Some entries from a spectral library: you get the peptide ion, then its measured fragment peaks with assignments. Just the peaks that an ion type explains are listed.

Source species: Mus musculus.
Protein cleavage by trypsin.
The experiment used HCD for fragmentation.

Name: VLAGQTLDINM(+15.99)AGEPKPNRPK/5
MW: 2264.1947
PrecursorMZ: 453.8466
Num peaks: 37
101.072 15 immonium Q
102.056 6 immonium E
129.066 13 internal AG
129.102 64 y1-H2O
147.113 6 y1
157.134 9 internal LA-CO
185.129 11 internal LA
185.165 64 a2
201.124 92 internal LD-CO
213.160 36 b2
226.155 41 y2-H2O
228.134 13 internal IN
229.118 19 internal LD
244.166 6 y2
257.124 10 internal AGQ
262.086 11 internal NM(+15.99)
284.197 7 b3
306.185 10 y5++
343.161 6 internal DIN
418.759 65 y7++
469.278 7 b5
474.274 10 y8-H2O++
511.791 60 y9++
547.310 52 y10++
552.316 14 b6-H2O
570.325 16 b6
588.829 10 y11-CH4SO++
611.363 100 y5
620.828 19 y11++
645.850 26 y12-CH4SO++
646.352 39 y12-CH4SO++ isotope
669.336 21 y12-NH3++
677.849 56 y12++
759.906 10 y14-CH4SO++
780.427 8 b8-H2O
791.904 11 y14++
836.511 38 y7
Confidence: almost certain

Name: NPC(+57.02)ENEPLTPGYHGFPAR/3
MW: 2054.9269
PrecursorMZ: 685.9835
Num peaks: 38
110.072 16 immonium H
120.081 32 immonium F
133.043 17 immonium C(cam)
136.076 14 immonium Y
158.093 12 y1-NH3
175.119 29 y1
183.150 13 internal PL-CO
184.108 11 a2
195.077 10 b2-NH3
211.144 10 internal PL
212.103 8 b2
215.139 7 internal LT
244.093 7 internal EN
258.091 10 internal PC(+57.02)
290.081 8 internal C(+57.02)E
294.182 7 internal PLT-H2O
312.192 16 internal PLT
342.682 12 y6++
343.209 12 y3
355.107 9 b3-NH3
372.134 9 b3
387.133 7 internal PC(+57.02)E
484.151 7 b4-NH3
490.277 7 y4
501.177 9 b4
501.251 75 y9++
547.299 35 y5
551.776 29 y10++
630.219 9 internal PC(+57.02)ENE
647.838 10 y12-H2O++
656.844 33 y12++
684.359 19 y6
727.236 7 b6-NH3
744.263 15 b6
904.443 17 y8
1001.496 100 y9
1102.543 13 y10
1312.676 11 y12
Confidence: almost certain

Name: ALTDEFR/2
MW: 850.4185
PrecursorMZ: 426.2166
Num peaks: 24
102.056 3 immonium E
112.087 2 immonium R-NH3
120.081 16 immonium F
157.134 99 a2
158.093 5 y1-NH3
175.119 22 y1
185.129 25 b2
187.144 7 internal LT-CO
189.087 2 internal TD-CO
215.140 3 internal LT
217.082 5 internal TD
305.161 5 y2-NH3
322.188 25 y2
346.125 4 internal TDE
381.693 7 y6-H2O++
417.210 6 prec-H2O++
433.220 3 y3-H2O
451.230 25 y3
566.258 26 y4
649.295 4 y5-H2O
650.278 1 y5-NH3
667.306 100 y5
762.379 3 y6-H2O
780.390 3 y6
Confidence: almost certain

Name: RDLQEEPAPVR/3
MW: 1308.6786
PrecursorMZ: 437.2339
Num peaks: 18
102.056 18 immonium E
112.087 3 immonium R-NH3
158.093 4 y1-NH3
175.119 43 y1
270.169 5 y5++
272.136 6 b2
312.659 16 b5-H2O++
354.214 3 y3-NH3
371.241 13 y3
385.220 10 b3
442.277 5 y4
513.279 11 b4
539.331 34 y5
614.327 7 a5
624.311 100 b5-H2O
642.322 15 b5
743.370 5 a6
771.364 5 b6
Confidence: almost certain

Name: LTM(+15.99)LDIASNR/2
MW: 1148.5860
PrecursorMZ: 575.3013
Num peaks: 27
175.119 20 y1
187.144 35 a2
197.129 8 b2-H2O
215.139 28 b2
233.132 24 internal M(+15.99)L-CO
249.090 22 internal TM(+15.99)
261.127 11 internal M(+15.99)L
344.164 14 b3-H2O
362.174 17 b3
376.154 11 internal M(+15.99)LD
376.194 25 y3
436.235 11 y8-CH4SO++
447.231 42 y4
468.235 9 y8++
477.201 7 internal TM(+15.99)LD
486.760 4 y9-CH4SO++
518.759 3 y9++
543.302 11 prec-CH4SO++
560.315 68 y5
590.286 6 b5
675.342 92 y6
788.426 100 y7
871.464 33 y8-CH4SO
935.461 32 y8
972.511 7 y9-CH4SO
1018.500 4 y9-H2O
1036.508 4 y9
Confidence: almost certain

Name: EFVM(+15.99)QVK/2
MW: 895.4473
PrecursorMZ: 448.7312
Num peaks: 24
102.056 10 a1
120.081 66 immonium F
129.103 33 y1-H2O
130.087 38 y1-NH3
147.113 62 y1
219.117 7 internal VM(+15.99)-CO
246.182 19 y2
247.112 13 internal VM(+15.99)
249.124 49 a2
259.108 13 b2-H2O
276.102 19 internal M(+15.99)Q
277.119 10 b2
278.677 9 y5-CH4SO++
310.676 19 y5++
356.230 16 y3-H2O
357.214 24 y3-NH3
358.176 22 b3-H2O
374.240 21 y3
375.170 30 internal VM(+15.99)Q
457.277 39 y4-CH4SO
505.213 15 b4-H2O
521.276 100 y4
556.347 41 y5-CH4SO
620.345 70 y5
Confidence: almost certain